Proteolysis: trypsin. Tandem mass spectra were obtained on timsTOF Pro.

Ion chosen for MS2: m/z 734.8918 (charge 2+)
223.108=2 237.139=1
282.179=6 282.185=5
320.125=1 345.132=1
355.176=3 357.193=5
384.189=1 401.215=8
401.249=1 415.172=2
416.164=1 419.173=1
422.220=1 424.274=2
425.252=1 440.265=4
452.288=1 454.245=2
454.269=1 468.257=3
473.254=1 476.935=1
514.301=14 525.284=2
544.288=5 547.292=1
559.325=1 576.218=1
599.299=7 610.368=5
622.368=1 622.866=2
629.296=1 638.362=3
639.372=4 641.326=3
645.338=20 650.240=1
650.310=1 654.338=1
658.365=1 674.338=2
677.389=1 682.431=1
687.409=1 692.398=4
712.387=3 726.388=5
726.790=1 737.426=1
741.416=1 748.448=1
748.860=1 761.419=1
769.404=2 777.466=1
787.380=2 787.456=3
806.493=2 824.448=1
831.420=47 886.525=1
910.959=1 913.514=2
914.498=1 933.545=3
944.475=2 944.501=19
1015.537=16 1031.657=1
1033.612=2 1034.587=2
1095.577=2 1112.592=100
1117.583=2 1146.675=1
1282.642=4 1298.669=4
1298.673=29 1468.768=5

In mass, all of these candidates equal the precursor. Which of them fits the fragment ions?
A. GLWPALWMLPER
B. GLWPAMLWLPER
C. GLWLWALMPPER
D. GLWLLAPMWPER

Candidate A, GLWPALWMLPER. Matched b and y ions stand at 13 for A, 10 for B, 5 for C and 4 for D.

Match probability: 0.99
Marked peaks:
* 401.215 = y3
* 514.301 = y4
* 645.338 = y5
* 831.420 = y6
* 944.501 = y7
* 1015.537 = y8
* 1112.592 = y9
* 1298.669 = y10
* 357.193 = b3
* 454.245 = b4
* 525.284 = b5
* 638.362 = b6
* 824.448 = b7
* 384.189 = y3-17
* 1095.577 = y9-17
* 641.326 = y10-17(2+)
* 610.368 = a6
* 726.388 = parent-17(2+)
* 282.179 = int(PAL)
* 355.176 = int(WPA)
* 468.257 = int(LWPA)
* 599.299 = int(PALWM)
* 712.387 = int(PALWML)